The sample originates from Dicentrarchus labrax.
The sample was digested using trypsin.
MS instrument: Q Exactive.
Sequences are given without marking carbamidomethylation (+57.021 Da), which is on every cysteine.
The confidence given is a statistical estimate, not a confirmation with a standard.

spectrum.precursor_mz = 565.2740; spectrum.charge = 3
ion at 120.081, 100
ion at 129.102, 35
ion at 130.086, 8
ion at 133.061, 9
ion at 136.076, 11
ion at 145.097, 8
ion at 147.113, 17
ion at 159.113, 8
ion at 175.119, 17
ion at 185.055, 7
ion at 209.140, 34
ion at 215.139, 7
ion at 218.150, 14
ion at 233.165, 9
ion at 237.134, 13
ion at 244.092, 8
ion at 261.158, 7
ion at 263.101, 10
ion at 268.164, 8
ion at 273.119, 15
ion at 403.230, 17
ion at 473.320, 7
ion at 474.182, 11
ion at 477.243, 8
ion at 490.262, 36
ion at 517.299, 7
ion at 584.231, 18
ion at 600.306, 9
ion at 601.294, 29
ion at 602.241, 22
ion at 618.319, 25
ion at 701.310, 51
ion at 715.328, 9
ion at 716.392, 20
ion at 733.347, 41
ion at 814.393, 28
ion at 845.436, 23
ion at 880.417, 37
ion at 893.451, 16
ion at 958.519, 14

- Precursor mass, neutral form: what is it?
  1692.800 Da, calculated as (m/z − 1.00728) × 3.

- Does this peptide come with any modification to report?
  No reportable modification.

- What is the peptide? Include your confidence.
  DDDKQVLFDQSGQAK
Posterior probability: 0.99
Alternatives: none

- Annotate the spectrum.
  imm. F 120.08
y1-H2O 129.10
y1-NH3 130.09
y1 147.11
y2 218.15
int(LF-CO) 233.17
int(DQ) 244.09
int(LF) 261.16
int(FD) 263.10
int(QSG) 273.12
y4 403.23
b4 474.18
y5 490.26
b5-H2O 584.23
y6-H2O 600.31
y6-NH3 601.29
b5 602.24
y6 618.32
b6 701.31
y7 733.35
b7 814.39
y8 880.42

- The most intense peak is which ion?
  m/z: 120.081 | Ion: imm. F | Description: the immonium ion of phenylalanine